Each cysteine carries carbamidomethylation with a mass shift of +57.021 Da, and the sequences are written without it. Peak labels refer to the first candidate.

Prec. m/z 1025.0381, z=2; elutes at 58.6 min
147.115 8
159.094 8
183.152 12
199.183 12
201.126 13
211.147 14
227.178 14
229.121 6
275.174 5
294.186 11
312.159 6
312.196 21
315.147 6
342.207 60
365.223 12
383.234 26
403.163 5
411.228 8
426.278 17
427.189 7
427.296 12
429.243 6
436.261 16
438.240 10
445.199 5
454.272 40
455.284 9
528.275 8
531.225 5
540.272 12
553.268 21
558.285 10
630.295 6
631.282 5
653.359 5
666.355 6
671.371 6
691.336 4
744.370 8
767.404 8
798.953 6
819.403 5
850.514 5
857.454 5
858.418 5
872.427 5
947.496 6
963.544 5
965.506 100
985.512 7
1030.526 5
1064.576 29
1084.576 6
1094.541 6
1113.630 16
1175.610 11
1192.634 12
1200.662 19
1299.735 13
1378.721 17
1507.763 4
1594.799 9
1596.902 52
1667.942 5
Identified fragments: 147.115 -> y1 +K, 275.174 -> y2 +Q, 438.240 -> y3 +Y, 553.268 -> y4 +D, 666.355 -> y5 +I, 767.404 -> y6 +T, 965.506 -> y8 +PT, 1064.576 -> y9 +V, 1192.634 -> y10 +Q, 1378.721 -> y11 +W, 1507.763 -> y12 +E, 1594.799 -> y13 +S, 227.178 -> b2 +IL, 342.207 -> b3 +D, 671.371 -> b6 +ISE, 857.454 -> b7 +W, 985.512 -> b8 +Q, 1084.576 -> b9 +V, 947.496 -> y8-H2O, 1175.610 -> y10-NH3, 653.359 -> b6-H2O, 199.183 -> a2, 201.126 -> IS internal, 229.121 -> LD internal, 315.147 -> WQ internal, 403.163 -> SEW internal, 429.243 -> LDIS internal, 445.199 -> DISE internal, 528.275 -> PTTID internal, 531.225 -> SEWQ internal, 691.336 -> PTTIDY internal, 159.094 -> immonium W
Top candidate: ILDISEWQVPTTIDYQK 0.90
Modified residues: none
Elemental formula: C94H145N21O30
Calculated monoisotopic mass: 2048.0466 Da
Precursor mass error: +7.3 ppm
Protein: GH25 family lysozyme (RAK27_16715, A0AAW9JUR5)
Location: 4-20
Measured neutral mass: 2048.062 Da

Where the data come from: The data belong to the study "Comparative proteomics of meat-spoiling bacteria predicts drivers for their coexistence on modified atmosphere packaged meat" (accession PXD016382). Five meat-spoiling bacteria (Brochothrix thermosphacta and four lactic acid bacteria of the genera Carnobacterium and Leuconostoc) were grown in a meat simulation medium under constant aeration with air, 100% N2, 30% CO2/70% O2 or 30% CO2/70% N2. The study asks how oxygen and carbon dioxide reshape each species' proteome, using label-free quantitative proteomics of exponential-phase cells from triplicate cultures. Sample details: material: bacterial cells; medium: meat simulation medium; time: exponential growth phase. Proteolytic enzyme: trypsin. Fragmentation by HCD; spectra measured on Q Exactive HF-X.